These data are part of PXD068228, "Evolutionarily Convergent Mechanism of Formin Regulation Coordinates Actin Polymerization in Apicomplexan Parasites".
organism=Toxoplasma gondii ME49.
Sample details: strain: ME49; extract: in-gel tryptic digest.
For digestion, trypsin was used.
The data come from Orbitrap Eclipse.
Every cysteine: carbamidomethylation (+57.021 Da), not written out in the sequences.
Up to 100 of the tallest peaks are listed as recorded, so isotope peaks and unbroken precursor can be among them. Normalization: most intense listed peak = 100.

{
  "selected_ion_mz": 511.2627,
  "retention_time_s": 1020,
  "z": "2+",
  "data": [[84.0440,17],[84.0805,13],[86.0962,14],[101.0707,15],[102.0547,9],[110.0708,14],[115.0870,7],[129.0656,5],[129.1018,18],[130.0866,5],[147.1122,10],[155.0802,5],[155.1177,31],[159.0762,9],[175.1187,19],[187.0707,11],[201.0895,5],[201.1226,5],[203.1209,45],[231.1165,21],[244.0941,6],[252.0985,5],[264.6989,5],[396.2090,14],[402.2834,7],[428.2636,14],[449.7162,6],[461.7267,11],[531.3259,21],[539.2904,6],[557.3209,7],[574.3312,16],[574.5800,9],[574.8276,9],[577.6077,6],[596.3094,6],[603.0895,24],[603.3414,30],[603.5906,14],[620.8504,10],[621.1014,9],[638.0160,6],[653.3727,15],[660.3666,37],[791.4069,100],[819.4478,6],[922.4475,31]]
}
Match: VMMEEVKR, 0.99
Formula: C42H76N12O13S2 | Precursor error: +1.2 ppm | Backbone bonds with an ion: 6 of 7 | Source protein: Chaperonin cpn60, putative (TGME49_240600, A0A125YM67) | Position in protein: 219-226 | Precursor neutral mass: 1020.511 Da
Fragment assignments: 175.12 [y1], 402.28 [y3], 531.33 [y4], 660.37 [y5], 791.41 [y6], 396.21 [y6^2+], 922.45 [y7], 461.73 [y7^2+], 231.12 [b2], 203.12 [a2], 84.04 [Imm-E-H2O], 84.08 [Imm-K-NH3], 102.05 [Imm-E]